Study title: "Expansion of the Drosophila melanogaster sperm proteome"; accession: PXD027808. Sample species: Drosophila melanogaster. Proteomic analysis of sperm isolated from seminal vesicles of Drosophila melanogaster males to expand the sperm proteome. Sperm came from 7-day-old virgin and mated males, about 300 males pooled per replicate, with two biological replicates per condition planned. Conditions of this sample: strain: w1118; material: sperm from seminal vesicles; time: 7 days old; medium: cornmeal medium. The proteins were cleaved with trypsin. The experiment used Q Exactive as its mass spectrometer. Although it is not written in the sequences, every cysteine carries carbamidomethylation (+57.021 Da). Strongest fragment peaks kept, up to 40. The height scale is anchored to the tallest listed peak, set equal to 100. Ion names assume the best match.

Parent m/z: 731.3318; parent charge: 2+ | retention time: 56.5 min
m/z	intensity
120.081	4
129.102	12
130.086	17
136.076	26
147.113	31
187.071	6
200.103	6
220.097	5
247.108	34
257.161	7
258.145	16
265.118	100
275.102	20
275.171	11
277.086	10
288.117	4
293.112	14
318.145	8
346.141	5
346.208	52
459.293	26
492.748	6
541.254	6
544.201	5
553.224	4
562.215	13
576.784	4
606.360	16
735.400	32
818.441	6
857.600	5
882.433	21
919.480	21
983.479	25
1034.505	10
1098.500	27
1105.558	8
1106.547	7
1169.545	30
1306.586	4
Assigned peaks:
147.113  y1
275.171  y2
346.208  y3
459.293  y4
606.360  y5
735.400  y6
882.433  y7
983.479  y8
1098.500  y9
1169.545  y10
293.112  b2
129.102  y1-H2O
130.086  y1-NH3
257.161  y2-H2O
258.145  y2-NH3
818.441  y7-CH4SO
919.480  y8-CH4SO
1034.505  y9-CH4SO
275.102  b2-H2O
346.141  b3-H2O
562.215  b5-H2O
265.118  a2
187.071  AD internal
200.103  AQ internal
277.086  M[Oxidation]E internal
288.117  ADT internal
120.081  immonium F
136.076  immonium Y
Interpretation: EYADTM[Oxidation]EFLAQK
Estimated probability: 99%
PTMs: oxidation on M6
Elemental formula: C64H96N14O23S
Theoretical neutral mass: 1460.6493 Da
Error: -0.2 ppm
Explained intensity: 85%
Backbone bonds with an ion: 10 of 11
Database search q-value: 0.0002
Organism: Drosophila melanogaster
Neutral mass: 1460.649 Da
Residues the ladder does not order: E1-Y2